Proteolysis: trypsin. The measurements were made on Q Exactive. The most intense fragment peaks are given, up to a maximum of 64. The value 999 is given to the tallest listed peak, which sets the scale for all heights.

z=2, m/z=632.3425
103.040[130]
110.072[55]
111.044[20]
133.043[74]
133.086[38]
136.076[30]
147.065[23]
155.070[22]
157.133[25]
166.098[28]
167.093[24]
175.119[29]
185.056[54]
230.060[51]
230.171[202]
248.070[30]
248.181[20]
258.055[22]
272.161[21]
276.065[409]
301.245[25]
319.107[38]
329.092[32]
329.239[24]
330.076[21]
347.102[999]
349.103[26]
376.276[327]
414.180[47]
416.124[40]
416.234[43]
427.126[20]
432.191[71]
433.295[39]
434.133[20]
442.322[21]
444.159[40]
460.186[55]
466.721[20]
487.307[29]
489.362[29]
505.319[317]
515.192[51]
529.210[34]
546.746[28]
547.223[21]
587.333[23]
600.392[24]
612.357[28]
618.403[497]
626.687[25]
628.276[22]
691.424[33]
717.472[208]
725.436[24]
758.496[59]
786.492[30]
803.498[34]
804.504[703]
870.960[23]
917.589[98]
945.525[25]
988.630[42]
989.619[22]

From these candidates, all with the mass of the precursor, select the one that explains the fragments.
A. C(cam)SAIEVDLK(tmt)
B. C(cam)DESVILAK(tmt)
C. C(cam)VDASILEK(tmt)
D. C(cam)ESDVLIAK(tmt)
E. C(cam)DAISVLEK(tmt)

(E)
The matched b and y ions number 5 for A, 3 for B, 3 for C, 1 for D and 11 for E.

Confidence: very strong
Annotation:
376.276 y1+ +K(tmt)
505.319 y2+ +E
618.403 y3+ +L
717.472 y4+ +V
804.504 y5+ +S
917.589 y6+ +I
988.630 y7+ +A
276.065 b2+ +C(cam)D
347.102 b3+ +A
460.186 b4+ +I
547.223 b5+ +S
487.307 y2-H2O+
600.392 y3-H2O+
786.492 y5-H2O+
258.055 b2-H2O+
329.092 b3-H2O+
529.210 b5-H2O+
628.276 b6-H2O+
133.043 a1+
248.070 a2+
319.107 a3+
432.191 a4+
272.161 int. AIS
230.171 cleaved tag